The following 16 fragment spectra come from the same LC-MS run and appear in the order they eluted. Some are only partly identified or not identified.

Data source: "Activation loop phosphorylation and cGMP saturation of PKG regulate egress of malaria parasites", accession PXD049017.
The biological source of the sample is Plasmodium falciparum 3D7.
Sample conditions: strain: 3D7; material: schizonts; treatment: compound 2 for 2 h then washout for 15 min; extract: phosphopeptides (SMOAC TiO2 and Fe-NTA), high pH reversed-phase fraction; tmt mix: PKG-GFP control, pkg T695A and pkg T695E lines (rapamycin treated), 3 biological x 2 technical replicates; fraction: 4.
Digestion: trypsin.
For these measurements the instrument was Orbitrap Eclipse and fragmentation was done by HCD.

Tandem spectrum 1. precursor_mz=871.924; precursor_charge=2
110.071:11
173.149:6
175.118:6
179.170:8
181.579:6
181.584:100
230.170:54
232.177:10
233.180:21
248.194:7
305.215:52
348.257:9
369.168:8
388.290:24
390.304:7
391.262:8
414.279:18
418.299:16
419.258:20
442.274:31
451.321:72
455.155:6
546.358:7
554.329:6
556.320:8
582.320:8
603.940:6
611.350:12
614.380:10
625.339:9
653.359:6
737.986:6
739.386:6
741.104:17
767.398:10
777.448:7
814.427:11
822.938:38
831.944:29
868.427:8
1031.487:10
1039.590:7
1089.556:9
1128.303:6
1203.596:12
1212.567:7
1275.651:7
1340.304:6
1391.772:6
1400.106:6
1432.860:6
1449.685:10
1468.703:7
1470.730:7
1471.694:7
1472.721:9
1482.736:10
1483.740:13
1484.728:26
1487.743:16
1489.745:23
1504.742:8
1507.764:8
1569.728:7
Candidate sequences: {"(tmtpro)-HNS(ph)NEYYK(tmtpro)": 0.99}
Modifications: a TMTpro tag on the N-terminus, phosphorylation on S3 and a TMTpro tag on K8
Monoisotopic mass: 1741.8322 Da
Annotation: [(451.321, "y1"), (614.380, "y2"), (777.448, "y3"), (442.274, "b1"), (556.320, "b2"), (1089.556, "y6-H3PO4"), (1203.596, "y7-H3PO4"), (625.339, "b3-H3PO4"), (739.386, "b4-H3PO4"), (868.427, "b5-H3PO4"), (1031.487, "b6-H3PO4"), (414.279, "a1"), (822.938, "precursor-H3PO4^2"), (110.071, "imm H"), (305.215, "tag ion")]

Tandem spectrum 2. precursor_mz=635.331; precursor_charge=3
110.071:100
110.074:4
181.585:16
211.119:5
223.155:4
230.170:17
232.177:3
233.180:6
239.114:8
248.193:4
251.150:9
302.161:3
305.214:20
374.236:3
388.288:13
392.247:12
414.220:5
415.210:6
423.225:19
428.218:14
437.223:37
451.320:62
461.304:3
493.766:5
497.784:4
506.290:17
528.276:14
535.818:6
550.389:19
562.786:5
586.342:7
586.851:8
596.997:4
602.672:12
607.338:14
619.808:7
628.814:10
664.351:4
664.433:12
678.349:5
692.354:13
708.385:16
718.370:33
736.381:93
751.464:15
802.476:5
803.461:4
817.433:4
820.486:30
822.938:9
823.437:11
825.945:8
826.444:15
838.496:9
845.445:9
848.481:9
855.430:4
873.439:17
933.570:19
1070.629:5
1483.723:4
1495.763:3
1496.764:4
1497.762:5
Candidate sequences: {"(tmtpro)-SNETHIS(ph)SNVK(tmtpro)": 0.99}
Modifications: a TMTpro tag on the N-terminus, phosphorylation on S7 and a TMTpro tag on K11
Monoisotopic mass: 1902.9698 Da
Annotation: [(451.320, "y1"), (550.389, "y2"), (664.433, "y3"), (751.464, "y4"), (392.247, "b1"), (506.290, "b2"), (736.381, "b4"), (873.439, "b5"), (437.223, "b5^2"), (493.766, "b6^2"), (820.486, "y5-H3PO4"), (933.570, "y6-H3PO4"), (1070.629, "y7-H3PO4"), (535.818, "y7-H3PO4^2"), (586.342, "y8-H3PO4^2"), (718.370, "b4-H2O"), (855.430, "b5-H2O"), (428.218, "b5-H2O^2"), (528.276, "b7-H3PO4^2"), (628.814, "b9-H3PO4^2"), (678.349, "b10-H3PO4^2"), (607.338, "a3"), (708.385, "a4"), (845.445, "a5"), (602.672, "precursor-H3PO4^3"), (211.119, "int. TH-CO"), (223.155, "int. HI-CO"), (239.114, "int. TH"), (251.150, "int. HI"), (110.071, "imm H"), (305.214, "tag ion")]

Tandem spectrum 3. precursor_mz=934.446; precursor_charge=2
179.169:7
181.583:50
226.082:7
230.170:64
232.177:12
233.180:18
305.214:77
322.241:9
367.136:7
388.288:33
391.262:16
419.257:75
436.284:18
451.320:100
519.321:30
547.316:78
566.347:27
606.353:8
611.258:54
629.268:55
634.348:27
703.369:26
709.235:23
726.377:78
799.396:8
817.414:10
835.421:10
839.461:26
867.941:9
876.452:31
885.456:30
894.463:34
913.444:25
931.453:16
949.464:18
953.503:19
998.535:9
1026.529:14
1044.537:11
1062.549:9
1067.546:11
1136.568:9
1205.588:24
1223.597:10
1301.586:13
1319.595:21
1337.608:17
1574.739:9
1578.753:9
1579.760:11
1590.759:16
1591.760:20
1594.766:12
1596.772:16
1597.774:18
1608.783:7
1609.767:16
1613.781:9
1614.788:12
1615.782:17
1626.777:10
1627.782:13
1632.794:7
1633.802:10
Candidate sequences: {"(tmtpro)-NQSS(ph)NNIC(cam)DK(tmtpro)": 0.99}
Modifications: a TMTpro tag on the N-terminus, phosphorylation on S4, carbamidomethylation on C8 and a TMTpro tag on K10
Monoisotopic mass: 1866.8792 Da
Annotation: [(451.320, "y1"), (566.347, "y2"), (726.377, "y3"), (839.461, "y4"), (953.503, "y5"), (1067.546, "y6"), (419.257, "b1"), (547.316, "b2"), (634.348, "b3"), (1136.568, "y7-H3PO4"), (1223.597, "y8-H3PO4"), (703.369, "b4-H3PO4"), (817.414, "b5-H3PO4"), (931.453, "b6-H3PO4"), (1044.537, "b7-H3PO4"), (1319.595, "b9-H3PO4"), (391.262, "a1"), (519.321, "a2"), (606.353, "a3"), (885.456, "precursor-H3PO4^2"), (305.214, "tag ion")]

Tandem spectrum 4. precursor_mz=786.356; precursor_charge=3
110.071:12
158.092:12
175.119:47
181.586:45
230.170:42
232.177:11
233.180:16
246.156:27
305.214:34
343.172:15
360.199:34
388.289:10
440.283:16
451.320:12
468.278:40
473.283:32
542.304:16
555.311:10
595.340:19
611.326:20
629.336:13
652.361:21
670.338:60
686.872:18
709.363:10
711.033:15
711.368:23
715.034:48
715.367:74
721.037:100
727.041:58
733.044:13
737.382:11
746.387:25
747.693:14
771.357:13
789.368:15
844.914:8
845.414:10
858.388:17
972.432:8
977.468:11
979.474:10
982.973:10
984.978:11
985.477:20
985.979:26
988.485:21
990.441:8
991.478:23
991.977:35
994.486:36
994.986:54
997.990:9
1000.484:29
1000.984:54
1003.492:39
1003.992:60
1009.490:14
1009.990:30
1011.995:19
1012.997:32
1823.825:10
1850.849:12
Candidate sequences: {"(tmtpro)-YSDSK(tmtpro)NS(ph)C(cam)SS(ph)INAR": 0.90, "(tmtpro)-YSDSK(tmtpro)NS(ph)C(cam)S(ph)SINAR": 0.05}
The peaks do not settle the modification site.
Modifications: a TMTpro tag on the N-terminus, a TMTpro tag on K5, phosphorylation on S7, carbamidomethylation on C8 and phosphorylation on S10
Monoisotopic mass: 2356.0417 Da
Annotation for the first candidate: [(175.119, "y1"), (246.156, "y2"), (360.199, "y3"), (473.283, "y4"), (468.278, "b1"), (555.311, "b2"), (670.338, "b3"), (595.340, "b5^2"), (652.361, "b6^2"), (158.092, "y1-NH3"), (343.172, "y3-NH3"), (542.304, "y5-H3PO4"), (629.336, "y6-H3PO4"), (789.368, "y7-H3PO4"), (686.872, "b7-H3PO4^2"), (440.283, "a1"), (305.214, "tag ion")]

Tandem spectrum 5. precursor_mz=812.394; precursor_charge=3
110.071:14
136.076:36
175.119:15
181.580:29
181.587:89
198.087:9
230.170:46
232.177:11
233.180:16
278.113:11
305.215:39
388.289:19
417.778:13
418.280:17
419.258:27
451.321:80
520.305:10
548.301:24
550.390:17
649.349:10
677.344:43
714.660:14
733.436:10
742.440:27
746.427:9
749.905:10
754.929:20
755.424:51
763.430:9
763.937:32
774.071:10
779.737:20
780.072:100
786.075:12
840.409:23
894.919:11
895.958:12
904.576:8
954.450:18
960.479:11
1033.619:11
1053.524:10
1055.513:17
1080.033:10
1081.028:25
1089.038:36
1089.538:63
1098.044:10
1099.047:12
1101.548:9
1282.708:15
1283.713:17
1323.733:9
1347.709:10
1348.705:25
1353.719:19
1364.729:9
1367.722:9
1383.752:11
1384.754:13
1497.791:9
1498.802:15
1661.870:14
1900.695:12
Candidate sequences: {"(tmtpro)-NEEYNTSYES(ph)QRVK(tmtpro)": 0.90, "(tmtpro)-NEEYNTS(ph)YESQRVK(tmtpro)": 0.10}
The peaks do not settle the modification site.
Modifications: a TMTpro tag on the N-terminus, phosphorylation on S10 and a TMTpro tag on K14
Monoisotopic mass: 2434.1663 Da
Annotation for the first candidate: [(451.321, "y1"), (550.390, "y2"), (417.778, "y4^2"), (419.258, "b1"), (548.301, "b2"), (677.344, "b3"), (840.409, "b4"), (954.450, "b5"), (1282.708, "y8-H3PO4"), (1383.752, "y9-H3PO4"), (1497.791, "y10-H3PO4"), (520.305, "a2"), (649.349, "a3"), (779.737, "precursor-H3PO4^3"), (136.076, "imm Y"), (305.215, "tag ion"), (1283.713, "y8-H3PO4 iso1"), (1384.754, "y9-H3PO4 iso1"), (1498.802, "y10-H3PO4 iso1")]

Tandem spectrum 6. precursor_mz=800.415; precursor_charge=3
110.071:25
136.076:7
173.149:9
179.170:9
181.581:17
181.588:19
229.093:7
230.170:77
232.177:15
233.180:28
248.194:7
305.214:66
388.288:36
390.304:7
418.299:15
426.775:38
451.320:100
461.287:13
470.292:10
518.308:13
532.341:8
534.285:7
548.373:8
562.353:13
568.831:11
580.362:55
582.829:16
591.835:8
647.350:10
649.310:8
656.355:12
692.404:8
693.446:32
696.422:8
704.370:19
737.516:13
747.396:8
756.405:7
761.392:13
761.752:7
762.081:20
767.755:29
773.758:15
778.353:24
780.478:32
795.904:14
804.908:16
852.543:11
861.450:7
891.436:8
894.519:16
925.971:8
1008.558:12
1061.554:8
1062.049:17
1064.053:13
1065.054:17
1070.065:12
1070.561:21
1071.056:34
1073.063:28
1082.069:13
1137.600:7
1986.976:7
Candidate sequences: {"(tmtpro)-K(tmtpro)DS(ph)NEENNSLEK(tmtpro)": 0.99}
Modifications: a TMTpro tag on the N-terminus, a TMTpro tag on K1, phosphorylation on S3 and a TMTpro tag on K12
Monoisotopic mass: 2398.2199 Da
Annotation: [(451.320, "y1"), (580.362, "y2"), (693.446, "y3"), (780.478, "y4"), (894.519, "y5"), (1008.558, "y6"), (1137.600, "y7"), (737.516, "b1"), (852.543, "b2"), (426.775, "b2^2"), (562.353, "y2-H2O"), (461.287, "b3-H3PO4^2"), (518.308, "b4-H3PO4^2"), (582.829, "b5-H3PO4^2"), (647.350, "b6-H3PO4^2"), (704.370, "b7-H3PO4^2"), (761.392, "b8-H3PO4^2"), (804.908, "b9-H3PO4^2"), (861.450, "b10-H3PO4^2"), (925.971, "b11-H3PO4^2"), (767.755, "precursor-H3PO4^3"), (229.093, "int. NN"), (305.214, "tag ion")]

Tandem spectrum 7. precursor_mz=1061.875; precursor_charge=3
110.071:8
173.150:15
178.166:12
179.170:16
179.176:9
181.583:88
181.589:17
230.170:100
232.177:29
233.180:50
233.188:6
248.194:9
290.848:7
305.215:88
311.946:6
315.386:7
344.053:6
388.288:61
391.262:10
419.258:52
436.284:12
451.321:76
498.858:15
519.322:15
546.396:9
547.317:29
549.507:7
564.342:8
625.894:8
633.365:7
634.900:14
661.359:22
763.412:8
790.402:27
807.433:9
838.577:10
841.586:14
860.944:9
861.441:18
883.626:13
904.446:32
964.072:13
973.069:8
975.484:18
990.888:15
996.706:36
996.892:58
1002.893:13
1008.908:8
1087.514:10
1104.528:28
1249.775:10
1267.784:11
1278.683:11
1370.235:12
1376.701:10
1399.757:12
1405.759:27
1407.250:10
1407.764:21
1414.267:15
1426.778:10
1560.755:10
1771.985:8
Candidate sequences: {"(tmtpro)-NQNENAEK(tmtpro)S(ph)DS(ph)SDLK(tmtpro)K(tmtpro)": 0.60, "(tmtpro)-NQNENAEK(tmtpro)S(ph)DSS(ph)DLK(tmtpro)K(tmtpro)": 0.40}
The peaks do not settle the modification site.
Annotation for the first candidate: [(451.321, "y1"), (883.626, "y2"), (996.706, "y3"), (498.858, "y3^2"), (419.258, "b1"), (547.317, "b2"), (661.359, "b3"), (790.402, "b4"), (904.446, "b5"), (975.484, "b6"), (1104.528, "b7"), (1267.784, "y6-H3PO4"), (860.944, "b10-H3PO4^2"), (391.262, "a1"), (519.322, "a2"), (633.365, "a3"), (305.215, "tag ion"), (861.441, "b10-H3PO4^2 iso1")]

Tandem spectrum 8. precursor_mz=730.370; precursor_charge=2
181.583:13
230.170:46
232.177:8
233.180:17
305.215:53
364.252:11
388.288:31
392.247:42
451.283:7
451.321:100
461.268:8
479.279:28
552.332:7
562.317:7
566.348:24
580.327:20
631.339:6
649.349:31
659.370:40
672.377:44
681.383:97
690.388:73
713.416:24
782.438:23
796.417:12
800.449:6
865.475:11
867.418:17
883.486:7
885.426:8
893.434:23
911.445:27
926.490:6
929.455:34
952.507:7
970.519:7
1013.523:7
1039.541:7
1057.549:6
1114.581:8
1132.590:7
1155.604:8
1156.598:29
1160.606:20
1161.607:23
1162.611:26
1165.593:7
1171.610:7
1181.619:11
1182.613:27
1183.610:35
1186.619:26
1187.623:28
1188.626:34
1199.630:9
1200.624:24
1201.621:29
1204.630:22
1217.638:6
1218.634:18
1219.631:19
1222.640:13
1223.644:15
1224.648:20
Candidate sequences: {"(tmtpro)-SSTS(ph)FDK(tmtpro)": 0.95}
Modifications: a TMTpro tag on the N-terminus, phosphorylation on S4 and a TMTpro tag on K7
Monoisotopic mass: 1458.7253 Da
Annotation: [(451.321, "y1"), (566.348, "y2"), (713.416, "y3"), (392.247, "b1"), (479.279, "b2"), (580.327, "b3"), (782.438, "y4-H3PO4"), (883.486, "y5-H3PO4"), (970.519, "y6-H3PO4"), (461.268, "b2-H2O"), (562.317, "b3-H2O"), (649.349, "b4-H3PO4"), (796.417, "b5-H3PO4"), (911.445, "b6-H3PO4"), (364.252, "a1"), (451.283, "a2"), (552.332, "a3"), (681.383, "precursor-H3PO4^2"), (305.215, "tag ion")]

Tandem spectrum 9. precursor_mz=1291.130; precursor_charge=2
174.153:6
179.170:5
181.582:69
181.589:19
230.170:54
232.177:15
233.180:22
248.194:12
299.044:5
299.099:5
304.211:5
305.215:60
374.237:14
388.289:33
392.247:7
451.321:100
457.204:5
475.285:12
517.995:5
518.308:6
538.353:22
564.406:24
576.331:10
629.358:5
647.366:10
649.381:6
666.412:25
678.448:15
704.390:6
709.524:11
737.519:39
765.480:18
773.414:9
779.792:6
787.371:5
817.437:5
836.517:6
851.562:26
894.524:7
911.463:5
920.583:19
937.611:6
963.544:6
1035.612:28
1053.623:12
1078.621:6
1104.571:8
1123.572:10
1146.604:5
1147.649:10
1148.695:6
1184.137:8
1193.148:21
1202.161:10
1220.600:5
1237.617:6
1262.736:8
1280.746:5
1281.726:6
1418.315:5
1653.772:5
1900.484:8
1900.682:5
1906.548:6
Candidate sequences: {"(tmtpro)-K(tmtpro)NS(ph)DINC(cam)S(ph)ESNIK(tmtpro)": 0.99}
Modifications: a TMTpro tag on the N-terminus, a TMTpro tag on K1, phosphorylation on S3, carbamidomethylation on C7, phosphorylation on S8 and a TMTpro tag on K13
Monoisotopic mass: 2580.2478 Da
Annotation: [(451.321, "y1"), (564.406, "y2"), (678.448, "y3"), (765.480, "y4"), (894.524, "y5"), (737.519, "b1"), (851.562, "b2"), (963.544, "y6-H3PO4"), (1123.572, "y7-H3PO4"), (1237.617, "y8-H3PO4"), (920.583, "b3-H3PO4"), (1035.612, "b4-H3PO4"), (1148.695, "b5-H3PO4"), (1262.736, "b6-H3PO4"), (709.524, "a1"), (305.215, "tag ion")]

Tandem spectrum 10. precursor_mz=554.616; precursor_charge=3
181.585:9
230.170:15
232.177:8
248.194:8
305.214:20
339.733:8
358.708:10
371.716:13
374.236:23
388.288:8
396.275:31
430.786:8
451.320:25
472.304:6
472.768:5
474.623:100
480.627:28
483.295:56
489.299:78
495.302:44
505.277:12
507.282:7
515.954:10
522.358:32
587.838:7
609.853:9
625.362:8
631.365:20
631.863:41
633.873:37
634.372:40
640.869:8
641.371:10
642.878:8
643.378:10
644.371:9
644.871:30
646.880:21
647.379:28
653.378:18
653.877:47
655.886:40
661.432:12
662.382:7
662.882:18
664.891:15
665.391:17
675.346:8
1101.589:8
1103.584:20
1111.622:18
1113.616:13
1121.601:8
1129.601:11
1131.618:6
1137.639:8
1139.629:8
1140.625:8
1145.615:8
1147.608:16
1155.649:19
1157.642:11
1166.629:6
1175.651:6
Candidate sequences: {"(tmtpro)-S(ph)MTS(ph)LRAK(tmtpro)": 0.75, "(tmtpro)-SMT(ph)S(ph)LRAK(tmtpro)": 0.10, "(tmtpro)-S(ph)MT(ph)SLRAK(tmtpro)": 0.05}
The peaks do not settle the modification site.
Annotation for the first candidate: [(451.320, "y1"), (522.358, "y2"), (339.733, "y3^2"), (396.275, "y4^2"), (661.432, "y3-NH3"), (430.786, "y5-H3PO4^2"), (505.277, "b2-H3PO4"), (305.214, "tag ion")]

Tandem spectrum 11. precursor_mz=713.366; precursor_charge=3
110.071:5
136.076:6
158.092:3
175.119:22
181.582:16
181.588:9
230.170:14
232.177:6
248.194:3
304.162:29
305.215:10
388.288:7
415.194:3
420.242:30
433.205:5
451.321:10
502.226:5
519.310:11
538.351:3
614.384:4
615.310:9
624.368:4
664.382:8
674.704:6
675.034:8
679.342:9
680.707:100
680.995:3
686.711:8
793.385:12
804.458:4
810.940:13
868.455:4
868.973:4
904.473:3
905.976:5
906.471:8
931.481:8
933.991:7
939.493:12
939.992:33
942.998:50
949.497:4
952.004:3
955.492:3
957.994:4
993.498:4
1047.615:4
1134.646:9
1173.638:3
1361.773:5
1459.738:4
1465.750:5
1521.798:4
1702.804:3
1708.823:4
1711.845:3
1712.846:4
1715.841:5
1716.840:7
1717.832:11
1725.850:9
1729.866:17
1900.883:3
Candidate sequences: {"(tmtpro)-DVC(cam)NLSK(tmtpro)LS(ph)EER": 0.99}
Modifications: a TMTpro tag on the N-terminus, carbamidomethylation on C3, a TMTpro tag on K7 and phosphorylation on S9
Monoisotopic mass: 2137.0736 Da
Annotation: [(175.119, "y1"), (304.162, "y2"), (433.205, "y3"), (1459.738, "y9"), (420.242, "b1"), (519.310, "b2"), (679.342, "b3"), (793.385, "b4"), (906.471, "b5"), (993.498, "b6"), (158.092, "y1-NH3"), (415.194, "y3-H2O"), (502.226, "y4-H3PO4"), (615.310, "y5-H3PO4"), (1047.615, "y6-H3PO4"), (1134.646, "y7-H3PO4"), (624.368, "y8-H3PO4^2"), (1361.773, "y9-H3PO4"), (1521.798, "y10-H3PO4"), (810.940, "y11-H3PO4^2"), (804.458, "b9-H3PO4^2"), (868.973, "b10-H3PO4^2"), (680.707, "precursor-H3PO4^3"), (305.215, "tag ion")]

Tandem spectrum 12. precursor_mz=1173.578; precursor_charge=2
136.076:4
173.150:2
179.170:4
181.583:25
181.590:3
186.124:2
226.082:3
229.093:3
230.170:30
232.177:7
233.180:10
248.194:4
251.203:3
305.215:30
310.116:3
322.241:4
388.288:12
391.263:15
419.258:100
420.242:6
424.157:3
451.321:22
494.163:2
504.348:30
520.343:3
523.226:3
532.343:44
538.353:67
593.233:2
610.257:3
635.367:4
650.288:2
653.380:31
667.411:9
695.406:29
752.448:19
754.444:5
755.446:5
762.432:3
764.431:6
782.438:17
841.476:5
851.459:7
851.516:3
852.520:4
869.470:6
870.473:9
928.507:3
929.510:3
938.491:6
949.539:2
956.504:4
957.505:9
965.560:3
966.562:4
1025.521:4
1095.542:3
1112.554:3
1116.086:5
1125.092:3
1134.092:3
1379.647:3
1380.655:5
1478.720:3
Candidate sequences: {"(tmtpro)-NIYSSSS(ph)SGNNVVDSK(tmtpro)": 0.65, "(tmtpro)-NIYSSSSS(ph)GNNVVDSK(tmtpro)": 0.30, "(tmtpro)-NIYSSS(ph)SSGNNVVDSK(tmtpro)": 0.05}
The peaks do not settle the modification site.
Annotation for the first candidate: [(451.321, "y1"), (538.353, "y2"), (653.380, "y3"), (752.448, "y4"), (851.516, "y5"), (965.560, "y6"), (419.258, "b1"), (532.343, "b2"), (695.406, "b3"), (782.438, "b4"), (869.470, "b5"), (956.504, "b6"), (520.343, "y2-H2O"), (635.367, "y3-H2O"), (764.431, "b4-H2O"), (851.459, "b5-H2O"), (938.491, "b6-H2O"), (1025.521, "b7-H3PO4"), (1112.554, "b8-H3PO4"), (391.263, "a1"), (504.348, "a2"), (667.411, "a3"), (754.444, "a4"), (841.476, "a5"), (928.507, "a6"), (229.093, "int. NN"), (136.076, "imm Y"), (305.215, "tag ion"), (929.510, "a6 iso1"), (966.562, "y6 iso1")]

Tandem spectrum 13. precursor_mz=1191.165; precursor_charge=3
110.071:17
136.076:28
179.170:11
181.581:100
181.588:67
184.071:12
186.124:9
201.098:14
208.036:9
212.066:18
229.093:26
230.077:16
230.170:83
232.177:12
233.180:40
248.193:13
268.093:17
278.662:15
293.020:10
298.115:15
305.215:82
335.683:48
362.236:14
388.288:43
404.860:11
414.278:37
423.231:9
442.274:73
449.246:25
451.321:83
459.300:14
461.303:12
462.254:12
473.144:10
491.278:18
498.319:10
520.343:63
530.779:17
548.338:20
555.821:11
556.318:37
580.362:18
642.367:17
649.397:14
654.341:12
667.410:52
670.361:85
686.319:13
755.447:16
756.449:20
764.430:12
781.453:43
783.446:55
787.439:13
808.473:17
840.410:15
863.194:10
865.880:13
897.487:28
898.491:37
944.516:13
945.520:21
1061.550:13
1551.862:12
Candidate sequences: {"(tmtpro)-HNNINYNNNDDNVNNS(ph)C(cam)EYNFS(ph)K(tmtpro)": 0.95}
Modifications: a TMTpro tag on the N-terminus, phosphorylation on S16, carbamidomethylation on C17, phosphorylation on S22 and a TMTpro tag on K23
Monoisotopic mass: 3570.4794 Da
Annotation: [(451.321, "y1"), (442.274, "b1"), (556.318, "b2"), (278.662, "b2^2"), (670.361, "b3"), (335.683, "b3^2"), (783.446, "b4"), (897.487, "b5"), (449.246, "b5^2"), (530.779, "b6^2"), (520.343, "y2-H3PO4"), (667.410, "y3-H3PO4"), (781.453, "y4-H3PO4"), (944.516, "y5-H3PO4"), (414.278, "a1"), (642.367, "a3"), (755.447, "a4"), (201.098, "int. NN-CO"), (229.093, "int. NN"), (230.077, "int. ND"), (110.071, "imm H"), (136.076, "imm Y"), (305.215, "tag ion")]

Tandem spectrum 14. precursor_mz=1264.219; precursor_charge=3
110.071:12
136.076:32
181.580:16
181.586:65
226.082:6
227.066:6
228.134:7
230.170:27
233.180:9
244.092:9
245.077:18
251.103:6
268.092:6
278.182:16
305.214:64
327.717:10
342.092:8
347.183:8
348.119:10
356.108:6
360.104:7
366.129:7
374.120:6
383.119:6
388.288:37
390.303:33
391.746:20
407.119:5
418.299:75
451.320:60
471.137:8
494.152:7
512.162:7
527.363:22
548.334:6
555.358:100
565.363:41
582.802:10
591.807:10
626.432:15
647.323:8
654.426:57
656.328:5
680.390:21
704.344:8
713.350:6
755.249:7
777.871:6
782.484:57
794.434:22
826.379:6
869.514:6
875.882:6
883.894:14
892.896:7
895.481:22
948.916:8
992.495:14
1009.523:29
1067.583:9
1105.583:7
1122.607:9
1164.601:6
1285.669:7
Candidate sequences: {"(tmtpro)-IHVQSS(ph)EDENEDDEEYDSYINTNDNK(tmtpro)": 0.90, "(tmtpro)-IHVQS(ph)SEDENEDDEEYDSYINTNDNK(tmtpro)": 0.05}
The peaks do not settle the modification site.
Modifications: a TMTpro tag on the N-terminus, phosphorylation on S6 and a TMTpro tag on K26
Monoisotopic mass: 3789.6300 Da
Annotation for the first candidate: [(451.320, "y1"), (565.363, "y2"), (680.390, "y3"), (794.434, "y4"), (895.481, "y5"), (1009.523, "y6"), (1122.607, "y7"), (1285.669, "y8"), (418.299, "b1"), (555.358, "b2"), (278.182, "b2^2"), (654.426, "b3"), (327.717, "b3^2"), (782.484, "b4"), (391.746, "b4^2"), (869.514, "b5"), (548.334, "y2-NH3"), (992.495, "y6-NH3"), (1105.583, "y7-NH3"), (1067.583, "b7-H3PO4"), (591.807, "b8-H3PO4^2"), (656.328, "b9-H3PO4^2"), (713.350, "b10-H3PO4^2"), (777.871, "b11-H3PO4^2"), (892.896, "b13-H3PO4^2"), (390.303, "a1"), (527.363, "a2"), (626.432, "a3"), (226.082, "int. EN-H2O"), (227.066, "int. ED-H2O"), (228.134, "int. VQ"), (244.092, "int. EN"), (245.077, "int. ED"), (251.103, "int. SY"), (342.092, "int. EDD-H2O"), (348.119, "int. YDS-H2O"), (356.108, "int. EDE-H2O"), (360.104, "int. EDD"), (366.129, "int. YDS"), (374.120, "int. EDE"), (110.071, "imm H"), (136.076, "imm Y"), (305.214, "tag ion")]

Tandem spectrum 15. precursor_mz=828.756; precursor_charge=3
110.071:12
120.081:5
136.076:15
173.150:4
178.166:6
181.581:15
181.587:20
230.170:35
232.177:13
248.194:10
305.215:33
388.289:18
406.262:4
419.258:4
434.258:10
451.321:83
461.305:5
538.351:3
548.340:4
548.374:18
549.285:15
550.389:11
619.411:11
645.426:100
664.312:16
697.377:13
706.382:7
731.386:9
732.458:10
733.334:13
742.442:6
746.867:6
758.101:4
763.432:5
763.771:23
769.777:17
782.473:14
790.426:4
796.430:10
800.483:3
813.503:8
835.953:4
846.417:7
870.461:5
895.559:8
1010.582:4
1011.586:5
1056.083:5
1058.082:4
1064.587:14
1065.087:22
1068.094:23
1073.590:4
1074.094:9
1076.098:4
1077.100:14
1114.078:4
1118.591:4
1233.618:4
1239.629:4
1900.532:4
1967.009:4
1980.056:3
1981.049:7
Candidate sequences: {"(tmtpro)-EDDS(ph)IK(tmtpro)DIYS(ph)VK(tmtpro)": 0.99}
Modifications: a TMTpro tag on the N-terminus, phosphorylation on S4, a TMTpro tag on K6, phosphorylation on S10 and a TMTpro tag on K12
Monoisotopic mass: 2483.2419 Da
Annotation: [(451.321, "y1"), (550.389, "y2"), (434.258, "b1"), (549.285, "b2"), (664.312, "b3"), (619.411, "y3-H3PO4"), (782.473, "y4-H3PO4"), (895.559, "y5-H3PO4"), (1010.582, "y6-H3PO4"), (733.334, "b4-H3PO4"), (846.417, "b5-H3PO4"), (697.377, "b7-H3PO4^2"), (406.262, "a1"), (136.076, "imm Y"), (305.215, "tag ion"), (1011.586, "y6-H3PO4 iso1")]

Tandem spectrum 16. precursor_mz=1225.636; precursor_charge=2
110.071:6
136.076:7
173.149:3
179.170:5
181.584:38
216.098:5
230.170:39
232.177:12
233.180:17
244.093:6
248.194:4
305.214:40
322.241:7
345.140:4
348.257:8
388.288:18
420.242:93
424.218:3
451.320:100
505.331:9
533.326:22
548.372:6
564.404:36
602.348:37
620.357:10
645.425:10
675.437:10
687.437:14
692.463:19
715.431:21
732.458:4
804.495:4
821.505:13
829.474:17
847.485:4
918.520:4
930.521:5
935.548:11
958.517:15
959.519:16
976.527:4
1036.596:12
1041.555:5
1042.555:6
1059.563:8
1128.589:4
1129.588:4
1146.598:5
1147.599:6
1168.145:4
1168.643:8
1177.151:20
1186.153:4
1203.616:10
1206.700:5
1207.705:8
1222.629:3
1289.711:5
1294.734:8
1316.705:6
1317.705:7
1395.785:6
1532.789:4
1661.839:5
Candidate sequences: {"(tmtpro)-DLSLNET(ph)SGLTNEQLK(tmtpro)": 0.40, "(tmtpro)-DLS(ph)LNETSGLTNEQLK(tmtpro)": 0.35, "(tmtpro)-DLSLNETS(ph)GLTNEQLK(tmtpro)": 0.20}
The peaks do not settle the modification site.
Annotation for the first candidate: [(451.320, "y1"), (564.404, "y2"), (692.463, "y3"), (821.505, "y4"), (935.548, "y5"), (1036.596, "y6"), (1206.700, "y8"), (420.242, "b1"), (533.326, "b2"), (620.357, "b3"), (847.485, "b5"), (976.527, "b6"), (675.437, "y3-NH3"), (918.520, "y5-NH3"), (602.348, "b3-H2O"), (715.431, "b4-H2O"), (829.474, "b5-H2O"), (958.517, "b6-H2O"), (1059.563, "b7-H3PO4"), (1146.598, "b8-H3PO4"), (1203.616, "b9-H3PO4"), (1316.705, "b10-H3PO4"), (505.331, "a2"), (216.098, "int. TN"), (244.093, "int. NE"), (345.140, "int. TNE"), (305.214, "tag ion"), (959.519, "b6-H2O iso1"), (1147.599, "b8-H3PO4 iso1"), (1207.705, "y8 iso1"), (1317.705, "b10-H3PO4 iso1")]